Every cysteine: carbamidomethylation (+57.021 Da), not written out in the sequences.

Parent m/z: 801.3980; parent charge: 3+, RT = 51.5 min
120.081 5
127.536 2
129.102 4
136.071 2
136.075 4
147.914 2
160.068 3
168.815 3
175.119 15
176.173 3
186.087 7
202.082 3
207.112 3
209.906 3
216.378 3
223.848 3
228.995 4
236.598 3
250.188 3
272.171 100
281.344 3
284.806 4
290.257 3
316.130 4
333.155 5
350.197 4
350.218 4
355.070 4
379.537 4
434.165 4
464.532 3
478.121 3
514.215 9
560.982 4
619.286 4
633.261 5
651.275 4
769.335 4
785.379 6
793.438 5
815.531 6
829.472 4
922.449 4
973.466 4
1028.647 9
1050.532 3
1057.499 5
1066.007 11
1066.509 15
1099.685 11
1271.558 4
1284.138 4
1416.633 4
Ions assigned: 175.119 y1 | 272.171 y2 | 785.379 y7 | 186.087 b2 | 333.155 b3 | 619.286 b6 | 1066.007 b19++ | 316.130 b3-NH3 | 1057.499 b19-NH3++ | 514.215 internal-PEATD | 120.081 immonium F | 136.075 immonium Y | 1066.509 b19++ isotope
Ranked matches: {"NAFSQALKNYLTEHPEATDPR": "good"}
Chemical formula: C105H160N30O35; Calculated monoisotopic mass: 2401.1662 Da; Mass error: +2.5 ppm; Intensity explained: 55%; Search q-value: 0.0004; From protein: D-tagatose-1,6-bisphosphate aldolase subunit GatY (gatY, Q8X4R2); Taxon: Escherichia coli; Order not fixed by the main ion series: N1-A2, S4-A6, L7-H14, P15-D19

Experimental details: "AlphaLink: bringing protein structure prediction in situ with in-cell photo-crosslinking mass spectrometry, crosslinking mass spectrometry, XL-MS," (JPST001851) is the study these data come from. The biological material was derived from Escherichia coli. Sample conditions: run type: fraction series; strain: K12; material: cells; treatment: photo-leucine labelling and in-cell UV crosslinking; dose: 0.75 mM photo-leucine; time: 22 h growth; medium: M9 minimal medium with 0.2% glucose; extract: membrane fraction, crosslinked peptides enriched by SCX and SEC; fraction: SCX20_SEC10. Proteolysis was carried out with trypsin. Note that the instrument was Orbitrap Fusion Lumos.